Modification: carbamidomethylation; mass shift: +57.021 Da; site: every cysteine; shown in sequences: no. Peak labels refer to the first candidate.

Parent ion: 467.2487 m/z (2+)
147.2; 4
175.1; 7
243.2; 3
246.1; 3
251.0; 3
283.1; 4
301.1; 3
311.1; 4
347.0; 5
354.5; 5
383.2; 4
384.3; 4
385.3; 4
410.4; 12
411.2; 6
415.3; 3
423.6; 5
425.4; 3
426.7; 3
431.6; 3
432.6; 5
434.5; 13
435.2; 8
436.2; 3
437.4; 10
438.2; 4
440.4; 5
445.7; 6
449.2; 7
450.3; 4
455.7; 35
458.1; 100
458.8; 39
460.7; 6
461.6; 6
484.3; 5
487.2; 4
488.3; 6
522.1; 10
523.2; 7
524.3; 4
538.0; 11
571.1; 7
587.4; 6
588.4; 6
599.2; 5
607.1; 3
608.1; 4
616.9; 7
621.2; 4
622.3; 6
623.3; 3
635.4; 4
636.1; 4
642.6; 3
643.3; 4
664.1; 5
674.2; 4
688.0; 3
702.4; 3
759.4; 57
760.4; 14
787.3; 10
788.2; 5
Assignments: 246.1: y2 +VK; 488.3: y4 +EL; 587.4: y5 +V; 702.4: y6 +D; 759.4: y7 +G; 175.1: b2 +SS; 347.0: b4 +GD; 787.3: b8; 458.1: precursor-H2O 2+; 760.4: y7 isotope; 788.2: b8 isotope
Best match: SSGDVELVK
Conf.: highly likely, 95%
Mods: none; Calculated mass: 932.4815 Da; Precursor error: +1.5 ppm; Share of listed intensity explained: 39%; Protein match: Thioredoxin domain-containing protein (KP509_02G025300, A0A8T2VFE3); Position in protein: 947-955; Species: Ceratopteris richardii; Observed mass: 932.483 Da; Order not shown by the fragments: E6-L7

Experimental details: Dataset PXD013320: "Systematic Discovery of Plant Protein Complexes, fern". Organism of origin: Ceratopteris richardii. Proteins were proteolysed with trypsin. Acquired on Orbitrap Fusion. The fragment scans are low resolution (about ±0.5 m/z).